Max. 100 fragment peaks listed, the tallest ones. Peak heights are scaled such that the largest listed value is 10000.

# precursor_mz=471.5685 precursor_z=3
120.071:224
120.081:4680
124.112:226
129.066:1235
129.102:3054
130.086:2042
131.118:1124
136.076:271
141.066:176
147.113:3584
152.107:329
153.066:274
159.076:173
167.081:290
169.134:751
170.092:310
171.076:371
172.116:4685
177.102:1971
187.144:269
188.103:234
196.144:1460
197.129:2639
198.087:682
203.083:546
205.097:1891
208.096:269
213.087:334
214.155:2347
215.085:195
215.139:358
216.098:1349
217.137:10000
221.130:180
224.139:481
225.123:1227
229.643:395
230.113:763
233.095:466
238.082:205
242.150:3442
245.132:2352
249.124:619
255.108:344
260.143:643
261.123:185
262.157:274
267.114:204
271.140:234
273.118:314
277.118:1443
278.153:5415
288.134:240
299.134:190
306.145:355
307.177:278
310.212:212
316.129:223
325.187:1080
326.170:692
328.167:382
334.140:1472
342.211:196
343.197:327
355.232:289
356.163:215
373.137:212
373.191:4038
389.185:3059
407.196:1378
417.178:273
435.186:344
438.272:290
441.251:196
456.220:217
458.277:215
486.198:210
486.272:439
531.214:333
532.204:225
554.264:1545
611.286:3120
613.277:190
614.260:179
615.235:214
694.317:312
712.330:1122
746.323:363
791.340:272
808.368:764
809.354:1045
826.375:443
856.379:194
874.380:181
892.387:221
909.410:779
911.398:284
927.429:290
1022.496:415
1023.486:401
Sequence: MLQITNTGFEMK 99%
Modified residues: none
Formula: C61H101N15O19S2
Monoisotopic mass: 1411.6840 Da
Mass error: -0.2 ppm
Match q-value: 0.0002
Organism: Homo sapiens
Neutral mass: 1411.684 Da
Interpreted peaks: y1 (147.113); y2 (278.153); y3 (407.196); y4 (554.264); y5 (611.286); y5++ (306.145); y6 (712.330); y7 (826.375); y8 (927.429); b2 (245.132); b3 (373.191); b4 (486.272); y1-H2O (129.102); y1-NH3 (130.086); y2-H2O (260.143); y2-NH3 (261.123); y3-H2O (389.185); y6-H2O (694.317); y7-H2O (808.368); y7-NH3 (809.354); y8-H2O (909.410); y9-H2O (1022.496); y9-NH3 (1023.486); b3-NH3 (356.163); a2 (217.137); a4 (458.277); internal TG-H2O (141.066); internal TG (159.076); internal GF-CO (177.102); internal IT-CO (187.144); internal TN-CO (188.103); internal IT-H2O (197.129); internal TN-H2O (198.087); internal GF (205.097); internal LQ-CO (214.155); internal IT (215.139); internal TN (216.098); internal LQ (242.150); internal FE-CO (249.124); internal NTG-H2O (255.108); internal NTG (273.118); internal FE (277.118); internal GFE-H2O (316.129); internal QIT-H2O (325.187); internal GFE (334.140); internal QIT (343.197); internal LQI (355.232); internal TGFE (435.186); immonium F (120.081)

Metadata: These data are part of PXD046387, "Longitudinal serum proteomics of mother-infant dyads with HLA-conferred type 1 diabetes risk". Organism: Homo sapiens. Conditions of this sample: material: serum; clinical group: HLA-conferred type 1 diabetes risk; time: time of delivery. The protease used was trypsin. Spectra were recorded on Q Exactive HF using HCD fragmentation.